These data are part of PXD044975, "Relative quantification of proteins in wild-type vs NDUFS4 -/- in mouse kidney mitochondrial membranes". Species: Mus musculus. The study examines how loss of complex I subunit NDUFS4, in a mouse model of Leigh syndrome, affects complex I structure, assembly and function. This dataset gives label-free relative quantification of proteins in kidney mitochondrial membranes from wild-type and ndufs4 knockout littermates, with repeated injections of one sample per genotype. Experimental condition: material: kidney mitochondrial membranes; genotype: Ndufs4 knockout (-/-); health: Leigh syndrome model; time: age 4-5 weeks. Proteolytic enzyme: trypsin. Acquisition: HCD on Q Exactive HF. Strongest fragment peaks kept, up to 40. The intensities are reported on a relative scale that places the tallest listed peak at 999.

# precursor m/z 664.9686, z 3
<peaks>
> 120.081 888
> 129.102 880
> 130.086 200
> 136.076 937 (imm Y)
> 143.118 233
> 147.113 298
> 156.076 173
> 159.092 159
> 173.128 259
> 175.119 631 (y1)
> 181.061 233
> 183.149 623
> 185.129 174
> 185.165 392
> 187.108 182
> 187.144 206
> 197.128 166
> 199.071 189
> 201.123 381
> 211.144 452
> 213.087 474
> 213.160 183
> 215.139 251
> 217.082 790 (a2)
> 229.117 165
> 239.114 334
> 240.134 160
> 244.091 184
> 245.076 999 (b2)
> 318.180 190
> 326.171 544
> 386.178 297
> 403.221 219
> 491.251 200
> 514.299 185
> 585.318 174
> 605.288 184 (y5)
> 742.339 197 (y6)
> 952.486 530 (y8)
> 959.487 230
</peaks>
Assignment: DELYDQNYPIHSVEDR
Reliability: 0.85
Not ruled out: -
Chemical formula: C86H125N23O32
Monoisotopic mass: 1991.8861 Da
Precursor mass error: -1.1 ppm
Backbone bonds with an ion: 5 of 15
Source protein: Glycine amidinotransferase, mitochondrial (Gatm, Q9D964)
Taxon: Mus musculus
Observed mass: 1991.884 Da